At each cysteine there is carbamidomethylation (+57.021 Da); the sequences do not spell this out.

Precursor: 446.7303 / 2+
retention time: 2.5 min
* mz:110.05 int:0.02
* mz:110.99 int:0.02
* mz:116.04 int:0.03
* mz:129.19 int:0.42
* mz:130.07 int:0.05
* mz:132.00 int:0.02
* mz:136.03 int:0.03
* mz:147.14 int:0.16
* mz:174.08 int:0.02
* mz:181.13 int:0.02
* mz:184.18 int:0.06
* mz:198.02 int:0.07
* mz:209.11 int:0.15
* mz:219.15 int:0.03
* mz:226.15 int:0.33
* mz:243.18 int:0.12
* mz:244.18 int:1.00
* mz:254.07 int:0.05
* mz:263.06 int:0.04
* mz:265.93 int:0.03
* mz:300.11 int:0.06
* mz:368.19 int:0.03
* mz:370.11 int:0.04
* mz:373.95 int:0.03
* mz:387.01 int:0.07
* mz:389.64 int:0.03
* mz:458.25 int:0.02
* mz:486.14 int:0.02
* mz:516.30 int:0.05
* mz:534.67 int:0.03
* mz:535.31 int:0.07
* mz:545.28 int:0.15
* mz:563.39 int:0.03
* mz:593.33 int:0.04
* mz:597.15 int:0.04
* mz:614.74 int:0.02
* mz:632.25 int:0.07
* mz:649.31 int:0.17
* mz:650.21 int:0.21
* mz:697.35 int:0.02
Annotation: y1 +K at 147.14, y2 +P at 244.18, y5 +SFD at 593.33, y6 +G at 650.21, b2 +NK at 243.18, b3 +G at 300.11, b6 +SFD at 649.31, y1-H2O at 129.19, b4-NH3 at 370.11, b5-H2O at 516.30, y2-H2O or b2-NH3 at 226.15
First choice: NKGSFDPK
Confidence: high
Precursor error: +1.1 ppm; Matched intensity: 67%; Bond coverage: 4 of 7; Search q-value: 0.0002; Neutral mass: 891.446 Da; Order taken from the database: N1-K2, S4-D6

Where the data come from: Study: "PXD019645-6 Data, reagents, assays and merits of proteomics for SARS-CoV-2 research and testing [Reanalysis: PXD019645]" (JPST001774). The data also support Vero E6 genome annotation and spectral libraries for DIA and PRM assays of viral proteins. Cell line lysates digested to peptides, analysed on an Orbitrap Fusion Lumos; includes stable isotope labelled and PRM assays; these runs are reprocessed search results. Peptides were produced with trypsin as the protease. Mass spectrometer: Orbitrap Fusion Lumos. The fragment scans are low resolution (about ±0.5 m/z).